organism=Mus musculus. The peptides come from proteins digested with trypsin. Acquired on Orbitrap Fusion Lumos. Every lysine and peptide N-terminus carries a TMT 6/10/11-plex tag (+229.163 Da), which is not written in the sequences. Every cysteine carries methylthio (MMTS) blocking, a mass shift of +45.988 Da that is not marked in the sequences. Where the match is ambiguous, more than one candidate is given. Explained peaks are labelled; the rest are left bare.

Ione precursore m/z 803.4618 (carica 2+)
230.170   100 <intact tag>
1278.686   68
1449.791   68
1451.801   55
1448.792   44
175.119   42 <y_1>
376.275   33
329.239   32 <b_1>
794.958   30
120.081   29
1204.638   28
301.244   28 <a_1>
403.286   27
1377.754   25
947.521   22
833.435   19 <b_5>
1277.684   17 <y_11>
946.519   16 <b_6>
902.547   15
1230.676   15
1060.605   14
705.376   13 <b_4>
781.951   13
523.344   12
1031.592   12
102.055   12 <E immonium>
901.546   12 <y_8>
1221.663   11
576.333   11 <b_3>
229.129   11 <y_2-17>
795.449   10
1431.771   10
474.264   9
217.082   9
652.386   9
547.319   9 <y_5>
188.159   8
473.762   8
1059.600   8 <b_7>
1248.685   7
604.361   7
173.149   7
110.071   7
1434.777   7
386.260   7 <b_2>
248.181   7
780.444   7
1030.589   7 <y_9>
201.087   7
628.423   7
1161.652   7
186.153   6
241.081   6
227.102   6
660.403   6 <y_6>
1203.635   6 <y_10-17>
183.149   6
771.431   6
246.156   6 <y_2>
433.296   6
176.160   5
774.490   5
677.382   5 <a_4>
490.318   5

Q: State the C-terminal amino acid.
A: R (arginine).

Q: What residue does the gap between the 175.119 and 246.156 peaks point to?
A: Gap of 71.037 observed, consistent with residue mass 71.037 for alanine (A).

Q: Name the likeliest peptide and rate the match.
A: {"VGW(+3.99)EQLLTSIAR": "90%"}

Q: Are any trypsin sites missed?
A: Missed cleavages: none.

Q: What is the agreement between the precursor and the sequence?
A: Calc. m/z 803.4617, error +0.1 ppm.

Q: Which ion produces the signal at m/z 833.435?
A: The peak at m/z 833.435 is b_5: the first 5 residues (VGWEQ), charge 1+.